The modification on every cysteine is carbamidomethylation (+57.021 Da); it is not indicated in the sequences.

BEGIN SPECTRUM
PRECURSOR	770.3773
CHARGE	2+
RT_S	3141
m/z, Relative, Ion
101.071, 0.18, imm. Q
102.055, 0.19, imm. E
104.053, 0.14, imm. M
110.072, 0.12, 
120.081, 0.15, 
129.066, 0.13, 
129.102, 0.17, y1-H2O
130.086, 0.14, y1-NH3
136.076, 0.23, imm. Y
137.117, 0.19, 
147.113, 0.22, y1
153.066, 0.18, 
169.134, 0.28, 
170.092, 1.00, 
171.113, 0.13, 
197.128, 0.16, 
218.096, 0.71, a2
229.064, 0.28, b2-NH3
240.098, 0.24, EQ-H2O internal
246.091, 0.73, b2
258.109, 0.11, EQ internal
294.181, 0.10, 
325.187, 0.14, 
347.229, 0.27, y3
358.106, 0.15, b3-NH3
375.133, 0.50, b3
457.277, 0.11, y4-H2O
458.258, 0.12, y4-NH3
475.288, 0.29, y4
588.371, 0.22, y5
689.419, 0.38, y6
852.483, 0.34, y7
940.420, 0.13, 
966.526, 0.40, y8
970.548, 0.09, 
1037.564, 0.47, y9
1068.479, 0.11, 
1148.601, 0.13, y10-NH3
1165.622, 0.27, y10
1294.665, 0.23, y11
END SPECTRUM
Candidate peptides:
#1 NMEQANYTIQSLK (0.99)
Mass error: +0.1 ppm | Explained intensity: 71% | Bonds covered: 10 of 12 | Order not fixed by the main ion series: N1-M2, S11-L12

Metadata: The sample was prepared from Homo sapiens. Precursors were fragmented using HCD.